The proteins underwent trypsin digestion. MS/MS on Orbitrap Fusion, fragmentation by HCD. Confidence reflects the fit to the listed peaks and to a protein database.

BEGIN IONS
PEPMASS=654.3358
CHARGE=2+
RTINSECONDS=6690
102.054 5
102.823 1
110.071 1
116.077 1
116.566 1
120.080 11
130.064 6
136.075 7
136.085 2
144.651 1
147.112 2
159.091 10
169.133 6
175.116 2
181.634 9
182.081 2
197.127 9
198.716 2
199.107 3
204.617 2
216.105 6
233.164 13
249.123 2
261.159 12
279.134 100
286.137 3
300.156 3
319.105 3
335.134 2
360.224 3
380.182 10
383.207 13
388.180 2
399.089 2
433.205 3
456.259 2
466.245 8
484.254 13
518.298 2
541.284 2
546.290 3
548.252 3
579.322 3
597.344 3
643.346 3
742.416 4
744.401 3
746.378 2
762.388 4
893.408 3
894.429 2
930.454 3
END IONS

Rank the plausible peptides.
LFVGEPVWTPY (prob. 99%)

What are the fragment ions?
102.054 -> immonium E, 120.080 -> immonium F, 136.075 -> immonium Y, 159.091 -> immonium W, 169.133 -> int PV-CO, 182.081 -> y1, 197.127 -> int PV, 199.107 -> int TP, 233.164 -> a2, 261.159 -> b2, 279.134 -> y2, 360.224 -> b3, 380.182 -> y3, 383.207 -> int PVW, 433.205 -> int FVGE, 484.254 -> int PVWT, 518.298 -> a5, 546.290 -> b5, 548.252 -> y4-H2O, 643.346 -> b6, 742.416 -> b7, 762.388 -> y6

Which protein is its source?
Acireductone dioxygenase 2 (ARD2, Q8GXE2), residues 159 to 169; the same sequence is also encoded elsewhere (other genes: 11).